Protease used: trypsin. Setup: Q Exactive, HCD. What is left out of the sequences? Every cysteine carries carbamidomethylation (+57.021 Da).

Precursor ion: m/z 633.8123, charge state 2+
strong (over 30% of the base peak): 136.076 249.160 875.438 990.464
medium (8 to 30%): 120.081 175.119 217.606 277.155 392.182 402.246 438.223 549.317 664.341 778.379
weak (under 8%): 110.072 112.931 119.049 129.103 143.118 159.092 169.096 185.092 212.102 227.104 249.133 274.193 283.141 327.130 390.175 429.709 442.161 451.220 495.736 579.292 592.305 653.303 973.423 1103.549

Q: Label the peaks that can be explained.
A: 875.438 is y8+ | 136.076 is Y immonium | 249.160 is a2+ | 990.464 is y9+ | 438.223 is y8++ | 549.317 is y5+ | 277.155 is b2+ | 175.119 is y1+ | 778.379 is y7+ | 392.182 is b3+ | 402.246 is y4+ | 664.341 is y6+ | 120.081 is F immonium | 1103.549 is y10+ | 327.130 is int DPN | 495.736 is y9++ | 212.102 is int PN | 442.161 is int DPND | 429.709 is y8-NH3++

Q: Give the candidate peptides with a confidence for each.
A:
1. YLDPNDFGAVR (0.99)

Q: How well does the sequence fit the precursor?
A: Theory gives m/z 633.8093; the error is then +4.7 ppm.